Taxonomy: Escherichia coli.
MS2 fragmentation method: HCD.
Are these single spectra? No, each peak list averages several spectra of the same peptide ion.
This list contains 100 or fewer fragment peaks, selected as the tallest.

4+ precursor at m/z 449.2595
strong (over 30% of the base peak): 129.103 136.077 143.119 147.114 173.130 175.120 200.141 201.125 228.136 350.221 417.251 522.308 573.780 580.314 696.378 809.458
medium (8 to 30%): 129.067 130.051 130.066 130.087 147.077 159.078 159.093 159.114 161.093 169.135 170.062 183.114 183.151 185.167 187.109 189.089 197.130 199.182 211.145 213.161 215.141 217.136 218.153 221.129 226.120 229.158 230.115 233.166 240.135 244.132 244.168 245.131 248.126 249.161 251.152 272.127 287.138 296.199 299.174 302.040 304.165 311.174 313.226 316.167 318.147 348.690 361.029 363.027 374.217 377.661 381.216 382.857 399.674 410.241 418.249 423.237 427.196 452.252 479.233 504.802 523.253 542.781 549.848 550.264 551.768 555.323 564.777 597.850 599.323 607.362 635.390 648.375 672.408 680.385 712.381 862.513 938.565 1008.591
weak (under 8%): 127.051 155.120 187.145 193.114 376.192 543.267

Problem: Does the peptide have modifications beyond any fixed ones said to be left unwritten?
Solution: No, none to report.

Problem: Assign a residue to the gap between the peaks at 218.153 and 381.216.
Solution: Peak-to-peak difference 163.063; matches tyrosine (Y), residue mass 163.063.

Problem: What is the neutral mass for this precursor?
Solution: The expression (m/z − 1.00728) × 4 evaluates to 1793.009 Da.

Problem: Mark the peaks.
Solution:
m/z 147.114: y1
m/z 218.153: y2
m/z 381.216: y3
m/z 452.252: y4
m/z 599.323: y5
m/z 696.378: y6
m/z 348.690: y6^2
m/z 809.458: y7
m/z 1008.591: y9
m/z 504.802: y9^2
m/z 597.850: y11^2
m/z 648.375: y12^2
m/z 417.251: y16^4
m/z 129.067: b2
m/z 228.136: b3
m/z 299.174: b4
m/z 129.103: y1-H2O
m/z 130.087: y1-NH3
m/z 201.125: y2-NH3
m/z 200.141: a3
m/z 313.226: int AKL
m/z 316.167: int PFA
m/z 479.233: int PFAY
m/z 550.264: int PFAYA
m/z 136.077: immonium Y

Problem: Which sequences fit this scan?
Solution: GAVASLTSVAKLPFAYAK [0.99]